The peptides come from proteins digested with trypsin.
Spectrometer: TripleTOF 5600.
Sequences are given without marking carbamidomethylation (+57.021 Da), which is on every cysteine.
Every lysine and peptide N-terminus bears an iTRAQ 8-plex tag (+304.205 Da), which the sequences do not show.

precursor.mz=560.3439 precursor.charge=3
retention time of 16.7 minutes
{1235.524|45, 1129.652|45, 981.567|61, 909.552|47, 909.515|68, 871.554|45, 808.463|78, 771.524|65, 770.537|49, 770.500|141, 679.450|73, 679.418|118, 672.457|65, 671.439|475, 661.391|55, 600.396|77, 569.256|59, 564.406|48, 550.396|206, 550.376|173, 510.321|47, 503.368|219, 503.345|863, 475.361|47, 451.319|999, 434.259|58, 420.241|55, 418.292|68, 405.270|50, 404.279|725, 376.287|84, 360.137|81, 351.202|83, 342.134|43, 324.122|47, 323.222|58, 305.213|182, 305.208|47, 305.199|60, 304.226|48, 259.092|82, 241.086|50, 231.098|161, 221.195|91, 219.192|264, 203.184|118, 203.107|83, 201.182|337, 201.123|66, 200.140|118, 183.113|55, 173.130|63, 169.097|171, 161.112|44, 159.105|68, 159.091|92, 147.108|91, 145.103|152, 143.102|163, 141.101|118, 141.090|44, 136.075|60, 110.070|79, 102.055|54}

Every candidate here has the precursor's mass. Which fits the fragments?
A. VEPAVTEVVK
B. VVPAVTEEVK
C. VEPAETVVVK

B, namely VVPAVTEEVK. b and y ions with a match: 4 for A, 12 for B and 4 for C.

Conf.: near certain, 99%
Ion assignments: Imm-E at 102.055 | int. PA-CO at 141.101 | int. PA at 169.097 | int. VT-CO at 173.130 | int. VT-H2O at 183.113 | int. VT at 201.123 | int. TE at 231.098 | int. EE at 259.092 | cleaved tag at 305.213 | int. TEE at 360.137 | a1 at 376.287 | b1 at 404.279 | y1 at 451.319 | a2 at 475.361 | b2 at 503.345 | y2 at 550.396 | b3 at 600.396 | b4 at 671.439 | y3 at 679.418 | b5 at 770.500 | y4 at 808.463 | b6 at 871.554 | y5 at 909.515 | b8 at 1129.652